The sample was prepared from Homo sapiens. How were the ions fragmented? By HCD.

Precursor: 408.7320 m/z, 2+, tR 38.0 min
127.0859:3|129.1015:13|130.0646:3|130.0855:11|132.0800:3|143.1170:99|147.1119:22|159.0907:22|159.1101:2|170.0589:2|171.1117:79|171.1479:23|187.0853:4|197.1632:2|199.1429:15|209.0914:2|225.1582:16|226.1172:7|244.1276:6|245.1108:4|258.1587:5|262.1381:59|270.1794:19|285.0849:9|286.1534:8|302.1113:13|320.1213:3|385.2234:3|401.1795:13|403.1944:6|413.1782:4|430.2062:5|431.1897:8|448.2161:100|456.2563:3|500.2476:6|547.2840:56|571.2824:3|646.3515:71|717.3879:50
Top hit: VAVVWDK 99%
PTMs: none | Chemical formula: C39H61N9O10 | Monoisotopic mass: 815.4541 Da | Protein: Anamorsin (CIAPIN1, Q6FI81) | Precursor neutral mass: 815.449 Da
Fragment matches: y1-H2O = 129.1015 | y1-NH3 = 130.0855 | a2 = 143.1170 | y1 = 147.1119 | immonium W = 159.0907 | b2 = 171.1117 | int(VV-CO) = 171.1479 | int(VV) = 199.1429 | y2-H2O = 244.1276 | y2-NH3 = 245.1108 | int(VW-CO) = 258.1587 | y2 = 262.1381 | b3 = 270.1794 | int(VW) = 286.1534 | int(WD) = 302.1113 | int(VVW) = 385.2234 | int(VWD) = 401.1795 | y3-H2O = 430.2062 | y3-NH3 = 431.1897 | y3 = 448.2161 | int(AVVW) = 456.2563 | int(VVWD) = 500.2476 | y4 = 547.2840 | y5 = 646.3515 | y6 = 717.3879